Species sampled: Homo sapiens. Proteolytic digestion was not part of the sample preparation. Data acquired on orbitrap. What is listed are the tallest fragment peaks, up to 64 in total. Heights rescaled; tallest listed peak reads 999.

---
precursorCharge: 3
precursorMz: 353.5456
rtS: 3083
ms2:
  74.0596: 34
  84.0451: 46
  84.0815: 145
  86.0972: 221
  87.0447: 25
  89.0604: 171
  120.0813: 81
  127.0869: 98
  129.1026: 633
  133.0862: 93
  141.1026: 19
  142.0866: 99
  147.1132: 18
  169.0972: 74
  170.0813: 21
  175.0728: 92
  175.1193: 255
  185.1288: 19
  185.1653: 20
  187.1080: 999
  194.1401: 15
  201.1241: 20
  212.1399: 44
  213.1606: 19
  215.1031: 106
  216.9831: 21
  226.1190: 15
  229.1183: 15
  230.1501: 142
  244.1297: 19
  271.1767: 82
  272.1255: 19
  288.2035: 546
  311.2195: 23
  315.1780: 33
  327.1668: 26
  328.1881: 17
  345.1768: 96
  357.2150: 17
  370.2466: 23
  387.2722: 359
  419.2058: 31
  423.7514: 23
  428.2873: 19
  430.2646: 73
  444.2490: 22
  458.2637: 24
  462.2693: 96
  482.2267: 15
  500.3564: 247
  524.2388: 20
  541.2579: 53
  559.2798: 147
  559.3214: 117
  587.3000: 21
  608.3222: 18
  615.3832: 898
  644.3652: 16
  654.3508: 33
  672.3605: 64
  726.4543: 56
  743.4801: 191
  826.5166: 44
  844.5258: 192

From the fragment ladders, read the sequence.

The precursor ion at m/z 353.5456 carries charge 3+, so its neutral mass is 1057.615 Da.

With water plus a proton (19.018) as the starting point, the y ladder from the C-terminus reads:
y1 175.1193: +156.1015 = R
y2 288.2035: +113.0842 = L/I
y3 387.2722: +99.0687 = V
y4 500.3564: +113.0842 = L/I
y5 615.3832: +115.0268 = D
y6 743.4801: +128.0969 = K
y7 844.5258: +101.0457 = T
Whole peptide (MH+) minus the last y ion: 214.10 = perhaps D + V (order unknown)

For the b series, read from the N-terminus and start from a proton (1.007):
b2 215.1031: +214.0958 = perhaps D + V (order unknown)
b4 444.2490: +229.1459 = perhaps K + T (order unknown)
b6 672.3605: +228.1115 = perhaps D + L/I, or E + V, or M + P (order unknown)
From the last b ion to the whole peptide (MH+, less water): 368.25 = a stretch of undetermined residues

What the steps support is [214.0958 Da]TKDLVLR; they leave the rest open. Any L could be I.

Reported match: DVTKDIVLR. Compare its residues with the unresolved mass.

214.0958 Da is DV, whose residues add up to 214.095.
The whole peptide comes to 1057.613 Da, against 1057.615 measured.

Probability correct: 0.99
Marked peaks: 74.0596 = immonium T, 84.0815 = immonium K-NH3, 86.0972 = immonium L/I, 175.1193 = y1, 185.1653 = int. IV-CO, 187.1080 = a2, 194.1401 = y3^2+, 201.1241 = int. VT, 212.1399 = int. TK-H2O, 213.1606 = int. IV, 215.1031 = b2, 229.1183 = int. DI, 230.1501 = int. TK, 244.1297 = int. KD, 271.1767 = y2-NH3, 288.2035 = y2, 327.1668 = int. TKD-H2O, 328.1881 = int. DIV, 345.1768 = int. TKD, 357.2150 = int. KDI, 370.2466 = y3-NH3, 387.2722 = y3, 444.2490 = b4, 458.2637 = int. TKDI, 500.3564 = y4, 541.2579 = b5-H2O, 615.3832 = y5, 644.3652 = a6, 654.3508 = b6-H2O, 672.3605 = b6, 726.4543 = y6-NH3, 743.4801 = y6, 826.5166 = y7-H2O, 844.5258 = y7